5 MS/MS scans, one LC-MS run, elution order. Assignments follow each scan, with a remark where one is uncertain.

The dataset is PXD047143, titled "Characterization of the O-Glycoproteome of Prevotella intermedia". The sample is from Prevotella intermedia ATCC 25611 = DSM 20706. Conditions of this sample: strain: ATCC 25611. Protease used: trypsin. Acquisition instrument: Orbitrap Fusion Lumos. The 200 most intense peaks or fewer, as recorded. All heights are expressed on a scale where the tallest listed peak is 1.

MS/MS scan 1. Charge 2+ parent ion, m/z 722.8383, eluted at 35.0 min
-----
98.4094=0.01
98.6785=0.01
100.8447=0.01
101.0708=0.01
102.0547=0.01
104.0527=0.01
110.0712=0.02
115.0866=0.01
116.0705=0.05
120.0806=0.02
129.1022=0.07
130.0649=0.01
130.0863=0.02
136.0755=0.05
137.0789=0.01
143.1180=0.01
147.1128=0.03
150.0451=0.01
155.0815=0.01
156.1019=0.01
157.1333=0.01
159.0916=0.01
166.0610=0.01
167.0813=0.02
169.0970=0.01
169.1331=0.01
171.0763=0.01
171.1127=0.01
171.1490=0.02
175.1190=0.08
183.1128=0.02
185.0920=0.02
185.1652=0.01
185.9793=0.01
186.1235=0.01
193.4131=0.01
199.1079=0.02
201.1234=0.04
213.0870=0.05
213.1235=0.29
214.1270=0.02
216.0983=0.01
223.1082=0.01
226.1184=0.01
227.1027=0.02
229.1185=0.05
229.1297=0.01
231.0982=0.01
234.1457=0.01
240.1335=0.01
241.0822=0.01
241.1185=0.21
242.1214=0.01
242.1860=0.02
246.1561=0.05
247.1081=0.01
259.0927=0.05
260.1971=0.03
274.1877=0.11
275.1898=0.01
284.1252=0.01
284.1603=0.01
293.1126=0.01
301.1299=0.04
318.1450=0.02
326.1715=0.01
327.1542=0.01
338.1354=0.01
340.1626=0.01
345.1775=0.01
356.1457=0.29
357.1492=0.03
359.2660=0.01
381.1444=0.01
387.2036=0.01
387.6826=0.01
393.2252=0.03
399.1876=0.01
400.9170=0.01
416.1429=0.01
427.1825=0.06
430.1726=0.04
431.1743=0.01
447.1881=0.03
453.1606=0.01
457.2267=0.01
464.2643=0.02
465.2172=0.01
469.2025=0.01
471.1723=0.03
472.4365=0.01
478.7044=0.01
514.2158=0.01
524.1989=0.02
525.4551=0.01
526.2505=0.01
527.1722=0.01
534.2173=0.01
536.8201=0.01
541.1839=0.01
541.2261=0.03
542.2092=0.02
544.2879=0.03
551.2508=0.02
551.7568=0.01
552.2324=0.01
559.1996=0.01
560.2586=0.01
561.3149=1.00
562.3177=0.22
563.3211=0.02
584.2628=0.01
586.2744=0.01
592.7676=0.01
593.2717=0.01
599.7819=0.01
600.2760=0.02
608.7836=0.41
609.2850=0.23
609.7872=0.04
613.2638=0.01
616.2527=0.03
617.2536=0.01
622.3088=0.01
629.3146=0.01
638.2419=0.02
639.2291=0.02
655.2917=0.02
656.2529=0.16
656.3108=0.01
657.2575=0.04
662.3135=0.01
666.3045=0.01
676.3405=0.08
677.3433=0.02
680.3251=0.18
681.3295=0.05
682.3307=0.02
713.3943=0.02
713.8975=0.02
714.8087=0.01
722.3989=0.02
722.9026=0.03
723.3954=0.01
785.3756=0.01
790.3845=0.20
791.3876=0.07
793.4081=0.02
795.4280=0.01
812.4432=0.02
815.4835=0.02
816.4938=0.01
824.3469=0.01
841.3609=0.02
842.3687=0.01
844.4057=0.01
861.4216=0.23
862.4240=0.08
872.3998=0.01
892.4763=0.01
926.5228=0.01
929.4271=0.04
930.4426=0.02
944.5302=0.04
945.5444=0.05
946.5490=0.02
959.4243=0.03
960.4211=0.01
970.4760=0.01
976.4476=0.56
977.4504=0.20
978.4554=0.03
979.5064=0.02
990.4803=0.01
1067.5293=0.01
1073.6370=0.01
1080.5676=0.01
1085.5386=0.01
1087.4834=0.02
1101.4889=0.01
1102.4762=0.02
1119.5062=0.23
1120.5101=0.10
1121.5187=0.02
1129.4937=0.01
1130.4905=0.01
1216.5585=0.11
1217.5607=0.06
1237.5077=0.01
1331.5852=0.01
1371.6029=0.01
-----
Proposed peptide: LDPE(me)DANDPAFAR
Confidence: 0.90
Modified residues: methylation on E4
Mass error: -0.7 ppm
Neutral mass: 1443.662 Da
Marked peaks: immonium F at 120.0806, int(PA) at 169.0970, y1 at 175.1190, int(DP-CO) at 185.0920, a2 at 201.1234, int(DP) at 213.0870, int(PE(me)-CO) at 213.1235, int(PE(me)-CO) 13C at 214.1270, int(PE(me)-H2O) at 223.1082, b2 at 229.1185, y2-NH3 at 229.1297, int(E(me)D-CO) at 231.0982, int(E(me)D-H2O) at 241.0822, int(PE(me)) at 241.1185, int(PE(me)) 13C at 242.1214, y2 at 246.1561, int(E(me)D) at 259.0927, int(DPA) at 284.1252, b3 at 326.1715, int(DPE(me)-H2O) at 338.1354, int(DPE(me)) at 356.1457, int(DPE(me)) 13C at 357.1492, int(PAFA) at 387.2036, y3 at 393.2252, int(DAND) at 416.1429, int(PE(me)DA) at 427.1825, y4 at 464.2643, int(DPE(me)D) at 471.1723, int(PE(me)DAN) at 541.2261, y5-NH3 at 544.2879, y10-H2O 2+ at 551.2508, y10-H2O 2+ 13C at 551.7568, y10 2+ at 560.2586, y5 at 561.3149, y5 13C at 562.3177, y5 13C2 at 563.3211, y11-H2O 2+ at 599.7819, y11-NH3 2+ at 600.2760, y11 2+ at 608.7836, y11 2+ 13C at 609.2850, y11 2+ 13C2 at 609.7872, b6 at 655.2917, int(PE(me)DAND) at 656.2529, int(PE(me)DAND) 13C at 657.2575, y6 at 676.3405, y6 13C at 677.3433, y7 at 790.3845, y7 13C at 791.3876, y8 at 861.4216, y8 13C at 862.4240, y9-NH3 at 959.4243, y9-NH3 13C at 960.4211, y9 at 976.4476, y9 13C at 977.4504, y9 13C2 at 978.4554, y10-H2O at 1101.4889, y10-NH3 at 1102.4762, y10 at 1119.5062, y10 13C at 1120.5101, y10 13C2 at 1121.5187, y11 at 1216.5585, y11 13C at 1217.5607, y12 at 1331.5852

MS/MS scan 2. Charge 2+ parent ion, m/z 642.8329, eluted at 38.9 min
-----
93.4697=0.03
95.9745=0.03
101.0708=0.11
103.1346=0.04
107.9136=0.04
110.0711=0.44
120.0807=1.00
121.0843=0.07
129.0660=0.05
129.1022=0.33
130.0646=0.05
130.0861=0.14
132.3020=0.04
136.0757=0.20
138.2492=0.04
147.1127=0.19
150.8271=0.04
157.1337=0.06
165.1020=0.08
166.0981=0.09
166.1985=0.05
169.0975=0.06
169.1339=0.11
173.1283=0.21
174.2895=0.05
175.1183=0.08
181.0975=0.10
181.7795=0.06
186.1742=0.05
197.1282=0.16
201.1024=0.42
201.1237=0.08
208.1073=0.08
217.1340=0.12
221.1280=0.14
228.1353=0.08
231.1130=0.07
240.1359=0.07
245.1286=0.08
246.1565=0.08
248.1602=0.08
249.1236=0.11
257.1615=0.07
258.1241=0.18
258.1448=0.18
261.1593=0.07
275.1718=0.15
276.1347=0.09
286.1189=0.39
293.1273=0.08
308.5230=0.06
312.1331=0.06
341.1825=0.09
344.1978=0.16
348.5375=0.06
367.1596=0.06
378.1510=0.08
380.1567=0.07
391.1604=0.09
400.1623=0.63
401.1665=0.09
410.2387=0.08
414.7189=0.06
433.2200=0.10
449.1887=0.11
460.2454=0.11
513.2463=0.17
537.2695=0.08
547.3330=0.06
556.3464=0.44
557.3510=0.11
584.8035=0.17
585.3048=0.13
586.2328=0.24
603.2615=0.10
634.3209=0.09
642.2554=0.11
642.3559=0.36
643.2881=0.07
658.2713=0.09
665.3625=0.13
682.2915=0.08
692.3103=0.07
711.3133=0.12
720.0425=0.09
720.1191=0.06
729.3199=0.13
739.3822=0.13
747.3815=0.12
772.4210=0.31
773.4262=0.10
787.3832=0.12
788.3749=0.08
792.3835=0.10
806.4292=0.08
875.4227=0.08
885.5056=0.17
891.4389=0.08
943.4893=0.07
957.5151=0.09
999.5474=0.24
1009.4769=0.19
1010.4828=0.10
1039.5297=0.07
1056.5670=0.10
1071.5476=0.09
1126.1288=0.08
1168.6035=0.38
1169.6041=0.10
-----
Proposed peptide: (ac)-WGNLSEPAIQK
Confidence: 0.90
Modified residues: acetylation on the N-terminus
Mass error: +0.2 ppm
Neutral mass: 1283.651 Da
Marked peaks: immonium Q at 101.0708, y1-H2O at 129.1022, y1-NH3 at 130.0861, y1 at 147.1127, a1 at 201.1024, y2-H2O at 257.1615, a2 at 258.1241, y2-NH3 at 258.1448, y2 at 275.1718, b2 at 286.1189, b3 at 400.1623, b3 13C at 401.1665, int(PAIQ) at 410.2387, b4 at 513.2463, y5 at 556.3464, y5 13C at 557.3510, prec-NH3 2+ at 634.3209, b6-H2O at 711.3133, b6 at 729.3199, y7 at 772.4210, y7 13C at 773.4262, y8 at 885.5056, y9 at 999.5474, y10 at 1056.5670

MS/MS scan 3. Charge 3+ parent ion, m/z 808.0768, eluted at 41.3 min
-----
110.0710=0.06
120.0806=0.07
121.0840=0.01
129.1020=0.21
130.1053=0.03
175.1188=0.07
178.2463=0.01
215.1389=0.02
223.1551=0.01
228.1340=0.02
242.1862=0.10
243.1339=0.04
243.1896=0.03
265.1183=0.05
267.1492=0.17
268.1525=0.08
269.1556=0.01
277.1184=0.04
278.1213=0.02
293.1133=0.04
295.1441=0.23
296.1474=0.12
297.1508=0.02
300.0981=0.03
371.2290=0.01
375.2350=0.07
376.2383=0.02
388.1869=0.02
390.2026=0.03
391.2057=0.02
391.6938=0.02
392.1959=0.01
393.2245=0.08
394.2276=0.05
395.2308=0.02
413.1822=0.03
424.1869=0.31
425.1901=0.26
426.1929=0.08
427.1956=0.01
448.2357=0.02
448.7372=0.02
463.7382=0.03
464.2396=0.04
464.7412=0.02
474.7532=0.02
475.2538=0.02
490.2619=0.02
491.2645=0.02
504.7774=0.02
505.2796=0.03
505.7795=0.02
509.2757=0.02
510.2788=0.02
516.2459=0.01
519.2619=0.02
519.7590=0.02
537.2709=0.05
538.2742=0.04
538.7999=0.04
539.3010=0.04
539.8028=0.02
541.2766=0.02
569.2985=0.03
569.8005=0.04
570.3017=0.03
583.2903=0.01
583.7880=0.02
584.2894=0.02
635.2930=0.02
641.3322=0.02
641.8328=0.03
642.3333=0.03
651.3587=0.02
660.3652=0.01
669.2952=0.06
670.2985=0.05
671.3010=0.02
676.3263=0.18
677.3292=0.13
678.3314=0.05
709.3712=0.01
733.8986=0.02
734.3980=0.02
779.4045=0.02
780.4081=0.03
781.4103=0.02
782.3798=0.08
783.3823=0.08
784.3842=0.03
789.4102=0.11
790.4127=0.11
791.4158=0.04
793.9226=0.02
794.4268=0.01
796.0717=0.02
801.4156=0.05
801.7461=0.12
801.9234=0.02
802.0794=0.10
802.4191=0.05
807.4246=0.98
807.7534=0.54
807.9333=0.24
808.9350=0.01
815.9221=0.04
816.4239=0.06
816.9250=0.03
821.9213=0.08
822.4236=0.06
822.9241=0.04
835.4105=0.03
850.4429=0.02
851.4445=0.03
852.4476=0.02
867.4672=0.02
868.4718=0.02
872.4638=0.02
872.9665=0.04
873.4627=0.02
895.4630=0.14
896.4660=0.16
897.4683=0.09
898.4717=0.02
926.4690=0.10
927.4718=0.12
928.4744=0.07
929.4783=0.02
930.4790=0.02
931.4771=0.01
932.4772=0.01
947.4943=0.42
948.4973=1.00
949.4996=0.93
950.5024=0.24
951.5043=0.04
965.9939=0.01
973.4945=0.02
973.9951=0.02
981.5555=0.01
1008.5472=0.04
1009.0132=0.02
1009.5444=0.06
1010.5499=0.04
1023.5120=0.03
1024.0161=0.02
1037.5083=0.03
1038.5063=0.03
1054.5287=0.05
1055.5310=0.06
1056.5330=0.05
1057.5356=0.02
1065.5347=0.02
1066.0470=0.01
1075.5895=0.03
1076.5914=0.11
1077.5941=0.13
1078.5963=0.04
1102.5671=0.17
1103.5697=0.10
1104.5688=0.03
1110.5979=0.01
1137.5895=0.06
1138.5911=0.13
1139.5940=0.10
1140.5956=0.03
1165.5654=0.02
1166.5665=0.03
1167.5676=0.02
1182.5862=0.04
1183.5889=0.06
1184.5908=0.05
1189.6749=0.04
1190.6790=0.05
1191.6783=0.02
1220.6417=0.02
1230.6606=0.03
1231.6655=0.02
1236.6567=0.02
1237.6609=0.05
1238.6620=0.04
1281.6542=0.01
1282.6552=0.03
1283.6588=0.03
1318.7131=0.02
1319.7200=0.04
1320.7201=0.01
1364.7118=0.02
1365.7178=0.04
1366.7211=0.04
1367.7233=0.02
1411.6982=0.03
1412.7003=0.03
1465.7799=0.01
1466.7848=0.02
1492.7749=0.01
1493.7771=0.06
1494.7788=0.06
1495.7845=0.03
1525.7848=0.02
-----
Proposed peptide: EYLAGVEW(ox)DIKPGITVSMGGQR
Confidence: 0.30
Not ruled out: something else [0.70]
Neutral mass: 2421.209 Da
Marked peaks: y1 at 175.1188, int(AGV) at 228.1340, a2 at 265.1183, b2 at 293.1133, int(GITV) at 371.2290, b3-H2O at 388.1869, y9 2+ at 474.7532, y9 2+ 13C at 475.2538, b5-H2O at 516.2459, y6 at 635.2930, y15-H2O 2+ at 821.9213, y15-H2O 2+ 13C at 822.4236, y15-H2O 2+ 13C2 at 822.9241, y8 at 835.4105, y9-H2O at 930.4790, y9-H2O 13C at 931.4771, y9-H2O 13C2 at 932.4772, y9 at 948.4973, y9 13C at 949.4996, y9 13C2 at 950.5024, y9 13C3 at 951.5043, y18 2+ at 973.4945, y18 2+ 13C at 973.9951, y19 2+ at 1009.0132, y11 at 1102.5671, y11 13C at 1103.5697, y11 13C2 at 1104.5688, y12 at 1230.6606, y12 13C at 1231.6655

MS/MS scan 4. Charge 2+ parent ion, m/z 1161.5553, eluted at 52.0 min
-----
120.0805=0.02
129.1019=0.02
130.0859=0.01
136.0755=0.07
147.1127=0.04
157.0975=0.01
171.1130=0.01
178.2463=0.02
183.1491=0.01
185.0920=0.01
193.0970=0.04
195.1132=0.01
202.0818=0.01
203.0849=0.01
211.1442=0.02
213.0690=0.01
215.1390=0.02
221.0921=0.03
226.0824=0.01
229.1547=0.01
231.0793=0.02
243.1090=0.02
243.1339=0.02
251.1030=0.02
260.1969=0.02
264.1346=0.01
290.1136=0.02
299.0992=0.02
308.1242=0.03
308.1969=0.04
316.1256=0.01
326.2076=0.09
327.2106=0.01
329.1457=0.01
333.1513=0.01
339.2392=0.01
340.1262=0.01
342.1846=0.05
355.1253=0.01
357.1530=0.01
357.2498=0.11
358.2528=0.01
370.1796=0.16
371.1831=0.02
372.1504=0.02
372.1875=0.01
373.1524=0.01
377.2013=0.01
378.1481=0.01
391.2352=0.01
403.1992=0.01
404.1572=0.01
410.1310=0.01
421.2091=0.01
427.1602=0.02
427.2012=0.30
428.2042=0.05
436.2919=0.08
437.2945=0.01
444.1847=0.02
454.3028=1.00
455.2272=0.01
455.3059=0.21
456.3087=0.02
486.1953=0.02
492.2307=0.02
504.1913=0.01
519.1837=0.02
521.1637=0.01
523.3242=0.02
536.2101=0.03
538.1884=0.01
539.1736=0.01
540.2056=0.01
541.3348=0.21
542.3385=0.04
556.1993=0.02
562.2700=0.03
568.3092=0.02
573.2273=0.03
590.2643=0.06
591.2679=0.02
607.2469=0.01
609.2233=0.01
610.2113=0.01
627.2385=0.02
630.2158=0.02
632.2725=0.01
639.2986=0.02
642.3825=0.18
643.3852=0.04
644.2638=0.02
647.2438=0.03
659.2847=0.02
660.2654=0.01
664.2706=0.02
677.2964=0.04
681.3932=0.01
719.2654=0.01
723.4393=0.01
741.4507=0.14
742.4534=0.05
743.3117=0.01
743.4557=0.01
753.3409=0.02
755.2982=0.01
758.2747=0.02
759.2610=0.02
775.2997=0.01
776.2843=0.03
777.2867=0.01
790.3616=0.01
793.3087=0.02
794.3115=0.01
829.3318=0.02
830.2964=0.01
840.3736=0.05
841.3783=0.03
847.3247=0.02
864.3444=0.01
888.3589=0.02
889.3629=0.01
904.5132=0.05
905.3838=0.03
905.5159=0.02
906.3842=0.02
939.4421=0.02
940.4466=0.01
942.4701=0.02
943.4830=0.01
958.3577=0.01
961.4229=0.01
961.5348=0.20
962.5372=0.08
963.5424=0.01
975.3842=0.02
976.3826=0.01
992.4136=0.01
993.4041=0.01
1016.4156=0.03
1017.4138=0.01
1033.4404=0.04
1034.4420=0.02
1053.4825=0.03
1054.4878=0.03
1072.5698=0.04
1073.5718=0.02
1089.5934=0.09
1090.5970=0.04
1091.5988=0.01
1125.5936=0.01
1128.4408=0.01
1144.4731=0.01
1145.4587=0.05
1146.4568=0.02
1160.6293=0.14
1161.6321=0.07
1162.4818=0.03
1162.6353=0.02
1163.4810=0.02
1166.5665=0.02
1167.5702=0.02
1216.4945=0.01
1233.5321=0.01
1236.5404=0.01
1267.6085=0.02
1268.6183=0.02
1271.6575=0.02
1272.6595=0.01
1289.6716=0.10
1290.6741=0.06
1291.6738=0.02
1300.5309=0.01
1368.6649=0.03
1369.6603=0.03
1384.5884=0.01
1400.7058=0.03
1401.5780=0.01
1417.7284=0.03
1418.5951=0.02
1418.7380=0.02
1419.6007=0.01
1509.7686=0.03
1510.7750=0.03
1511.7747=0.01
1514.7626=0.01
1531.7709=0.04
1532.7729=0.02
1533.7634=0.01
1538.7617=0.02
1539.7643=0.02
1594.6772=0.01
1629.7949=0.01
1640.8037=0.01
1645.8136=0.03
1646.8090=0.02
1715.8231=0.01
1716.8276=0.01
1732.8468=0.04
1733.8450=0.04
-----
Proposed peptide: C(pyrocam)LIGYSNNQEAQGYVTSPPLK
Confidence: 0.70
Not ruled out: something else [0.30]
Neutral mass: 2321.096 Da
Marked peaks: y1-H2O at 129.1019, y1-NH3 at 130.0859, immonium Y at 136.0755, y1 at 147.1127, int(SP-CO) at 157.0975, int(IG) at 171.1130, int(PL-CO) at 183.1491, int(SP) at 185.0920, int(GY-CO) at 193.0970, int(PP) at 195.1132, int(SN) at 202.0818, int(PL) at 211.1442, int(GY) at 221.0921, int(NQ) at 243.1090, int(YS) at 251.1030, y2 at 260.1969, int(GYS-H2O) at 290.1136, int(GYS) at 308.1242, int(PPL) at 308.1969, int(SNN) at 316.1256, int(QEA) at 329.1457, y3-H2O at 339.2392, a3 at 342.1846, int(NNQ) at 357.1530, y3 at 357.2498, y3 13C at 358.2528, b3 at 370.1796, b3 13C at 371.1831, int(NQE) at 372.1504, int(NQE) 13C at 373.1524, int(IGYS) at 421.2091, b4 at 427.2012, b4 13C at 428.2042, y4-H2O at 436.2919, y4-H2O 13C at 437.2945, int(SNNQ) at 444.1847, y4 at 454.3028, y4 13C at 455.3059, y4 13C2 at 456.3087, int(NNQE) at 486.1953, y5-H2O at 523.3242, y5 at 541.3348, y5 13C at 542.3385, a5 at 562.2700, b5 at 590.2643, b5 13C at 591.2679, y6 at 642.3825, y6 13C at 643.3852, b6-H2O at 659.2847, b6 at 677.2964, y7-H2O at 723.4393, y7 at 741.4507, y7 13C at 742.4534, y7 13C2 at 743.4557, b8-NH3 at 888.3589, b8-NH3 13C at 889.3629, y8 at 904.5132, b8 at 905.3838, y8 13C at 905.5159, b8 13C at 906.3842, y9 at 961.5348, y9 13C at 962.5372, y9 13C2 at 963.5424, b9-NH3 at 1016.4156, b9-NH3 13C at 1017.4138, b9 at 1033.4404, b9 13C at 1034.4420, y10-NH3 at 1072.5698, y10-NH3 13C at 1073.5718, y10 at 1089.5934, y10 13C at 1090.5970, y10 13C2 at 1091.5988, b10-H2O at 1144.4731, b10-NH3 at 1145.4587, b10-NH3 13C at 1146.4568, b11-NH3 at 1216.4945, y12-H2O at 1271.6575, y12-H2O 13C at 1272.6595, y12 at 1289.6716, y12 13C at 1290.6741, y12 13C2 at 1291.6738, y13-NH3 at 1400.7058, b13-NH3 at 1401.5780, y13 at 1417.7284, b13 at 1418.5951, y13 13C at 1418.7380, b13 13C at 1419.6007, y14 at 1531.7709, y14 13C at 1532.7729, y14 13C2 at 1533.7634, y15 at 1645.8136, y15 13C at 1646.8090, y16-NH3 at 1715.8231, y16-NH3 13C at 1716.8276, y16 at 1732.8468, y16 13C at 1733.8450

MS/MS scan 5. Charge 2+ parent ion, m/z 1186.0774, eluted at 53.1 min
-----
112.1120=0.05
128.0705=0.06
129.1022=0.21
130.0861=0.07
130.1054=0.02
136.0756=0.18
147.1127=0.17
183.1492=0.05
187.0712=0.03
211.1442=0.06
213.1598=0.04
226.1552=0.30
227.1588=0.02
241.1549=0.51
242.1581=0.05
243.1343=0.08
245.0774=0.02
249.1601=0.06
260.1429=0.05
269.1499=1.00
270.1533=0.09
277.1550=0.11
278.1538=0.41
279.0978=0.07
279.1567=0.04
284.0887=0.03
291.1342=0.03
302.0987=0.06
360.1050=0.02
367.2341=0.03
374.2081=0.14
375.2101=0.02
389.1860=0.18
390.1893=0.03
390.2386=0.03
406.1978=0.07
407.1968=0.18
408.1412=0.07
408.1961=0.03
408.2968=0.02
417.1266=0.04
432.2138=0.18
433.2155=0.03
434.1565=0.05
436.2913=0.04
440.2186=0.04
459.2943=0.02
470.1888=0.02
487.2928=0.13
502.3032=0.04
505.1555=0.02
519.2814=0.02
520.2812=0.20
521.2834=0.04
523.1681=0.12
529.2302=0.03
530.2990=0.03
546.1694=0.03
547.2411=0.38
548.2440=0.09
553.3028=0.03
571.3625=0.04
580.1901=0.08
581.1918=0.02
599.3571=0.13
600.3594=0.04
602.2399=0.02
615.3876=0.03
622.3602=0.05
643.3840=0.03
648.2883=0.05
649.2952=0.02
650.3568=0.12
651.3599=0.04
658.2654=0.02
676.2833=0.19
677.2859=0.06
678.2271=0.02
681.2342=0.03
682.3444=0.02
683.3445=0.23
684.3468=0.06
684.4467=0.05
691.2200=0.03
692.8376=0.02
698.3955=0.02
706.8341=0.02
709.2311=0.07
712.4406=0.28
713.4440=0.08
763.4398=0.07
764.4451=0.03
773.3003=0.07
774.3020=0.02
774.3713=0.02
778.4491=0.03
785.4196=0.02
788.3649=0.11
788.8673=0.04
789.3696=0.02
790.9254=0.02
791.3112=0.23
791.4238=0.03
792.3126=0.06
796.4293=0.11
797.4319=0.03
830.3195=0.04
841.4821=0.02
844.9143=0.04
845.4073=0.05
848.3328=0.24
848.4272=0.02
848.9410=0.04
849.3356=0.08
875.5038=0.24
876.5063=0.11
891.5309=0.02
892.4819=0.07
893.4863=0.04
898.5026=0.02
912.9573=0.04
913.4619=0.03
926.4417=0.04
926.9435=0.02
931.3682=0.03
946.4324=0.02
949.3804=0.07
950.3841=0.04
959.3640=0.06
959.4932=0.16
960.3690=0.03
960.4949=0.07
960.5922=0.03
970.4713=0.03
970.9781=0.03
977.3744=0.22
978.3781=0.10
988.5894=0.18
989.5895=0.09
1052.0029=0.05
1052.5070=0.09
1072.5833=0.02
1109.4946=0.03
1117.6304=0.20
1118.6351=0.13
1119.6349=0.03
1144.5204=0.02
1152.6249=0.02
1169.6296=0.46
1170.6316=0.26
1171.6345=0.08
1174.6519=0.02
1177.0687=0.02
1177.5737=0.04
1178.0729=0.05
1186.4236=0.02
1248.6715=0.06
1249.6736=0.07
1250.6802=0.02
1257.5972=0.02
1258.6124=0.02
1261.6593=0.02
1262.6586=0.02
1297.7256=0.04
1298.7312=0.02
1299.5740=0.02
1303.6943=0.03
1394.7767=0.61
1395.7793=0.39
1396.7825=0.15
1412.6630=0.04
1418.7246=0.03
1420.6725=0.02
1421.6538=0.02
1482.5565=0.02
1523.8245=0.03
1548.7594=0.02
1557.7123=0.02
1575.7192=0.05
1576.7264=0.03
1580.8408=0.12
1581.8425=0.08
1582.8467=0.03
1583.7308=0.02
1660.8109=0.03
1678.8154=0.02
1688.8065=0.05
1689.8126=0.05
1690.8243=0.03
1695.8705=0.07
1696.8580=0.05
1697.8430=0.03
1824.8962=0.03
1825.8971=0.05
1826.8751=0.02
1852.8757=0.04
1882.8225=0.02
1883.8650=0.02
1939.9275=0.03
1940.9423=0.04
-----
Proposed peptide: (+26)-IEYDEDGEPKPIYLYLEMK
Confidence: 0.85
Not ruled out: something else [0.15]
Modified residues: an acetaldehyde adduct on the N-terminus
Mass error: +2.6 ppm
Neutral mass: 2370.140 Da
Marked peaks: a1 at 112.1120, y1-H2O at 129.1022, y1-NH3 at 130.0861, y1-H2O 13C at 130.1054, immonium Y at 136.0756, y1 at 147.1127, int(PI-CO) at 183.1492, int(GE) at 187.0712, int(PI) at 211.1442, int(PK) at 226.1552, int(PK) 13C at 227.1588, a2 at 241.1549, a2 13C at 242.1581, int(LE) at 243.1343, int(DE) at 245.0774, int(IY-CO) at 249.1601, y2-H2O at 260.1429, b2 at 269.1499, b2 13C at 270.1533, int(IY) at 277.1550, y2 at 278.1538, int(YD) at 279.0978, y2 13C at 279.1567, int(EDG-H2O) at 284.0887, int(EDG) at 302.0987, int(DED) at 360.1050, int(PIY) at 374.2081, int(PIY) 13C at 375.2101, y3-H2O at 389.1860, y3-H2O 13C at 390.1893, int(IYL) at 390.2386, int(YLE) at 406.1978, y3 at 407.1968, int(EYD) at 408.1412, y3 13C at 408.1961, int(DEDG) at 417.1266, b3 at 432.2138, b3 13C at 433.2155, int(PKPI) at 436.2913, int(YLY) at 440.2186, int(PIYL) at 487.2928, int(KPIY) at 502.3032, int(LYLE) at 519.2814, y4 at 520.2812, y4 13C at 521.2834, int(YDED) at 523.1681, b4-H2O at 529.2302, b4 at 547.2411, b4 13C at 548.2440, int(IYLY) at 553.3028, int(PKPIY) at 599.3571, int(PKPIY) 13C at 600.3594, a5 at 648.2883, a5 13C at 649.2952, int(PIYLY) at 650.3568, int(PIYLY) 13C at 651.3599, b5 at 676.2833, b5 13C at 677.2859, y5 at 683.3445, y5 13C at 684.3468, b12 2+ at 706.8341, int(PKPIYL) at 712.4406, int(PKPIYL) 13C at 713.4440, int(PIYLYL) at 763.4398, int(PIYLYL) 13C at 764.4451, b6-H2O at 773.3003, b6-H2O 13C at 774.3020, b13 2+ at 788.3649, b13 2+ 13C at 788.8673, b13 2+ 13C2 at 789.3696, y13 2+ at 790.9254, b6 at 791.3112, y13 2+ 13C at 791.4238, b6 13C at 792.3126, y6 at 796.4293, y6 13C at 797.4319, b7-H2O at 830.3195, b14 2+ at 844.9143, b7 at 848.3328, b7 13C at 849.3356, y15 2+ at 912.9573, y15 2+ 13C at 913.4619, b15 2+ at 926.4417, b15 2+ 13C at 926.9435, a8 at 949.3804, a8 13C at 950.3841, b8-H2O at 959.3640, y7 at 959.4932, b8-H2O 13C at 960.3690, y7 13C at 960.4949, y16 2+ at 970.4713, y16 2+ 13C at 970.9781, b8 at 977.3744, b8 13C at 978.3781, y17 2+ at 1052.0029, y17 2+ 13C at 1052.5070, y8 at 1072.5833, y9 at 1169.6296, y9 13C at 1170.6316, y9 13C2 at 1171.6345, prec-H2O 2+ at 1177.0687, prec-NH3 2+ at 1177.5737, prec-NH3 2+ 13C at 1178.0729, y10 at 1297.7256, y10 13C at 1298.7312, b11 at 1299.5740, y11 at 1394.7767, y11 13C at 1395.7793, y11 13C2 at 1396.7825, b12 at 1412.6630, y12 at 1523.8245, b13-H2O at 1557.7123, b13 at 1575.7192, b13 13C at 1576.7264, y13 at 1580.8408, y13 13C at 1581.8425, y13 13C2 at 1582.8467, a14 at 1660.8109, b14 at 1688.8065, b14 13C at 1689.8126, b14 13C2 at 1690.8243, y14 at 1695.8705, y15 at 1824.8962, y15 13C at 1825.8971, y16 at 1939.9275, y16 13C at 1940.9423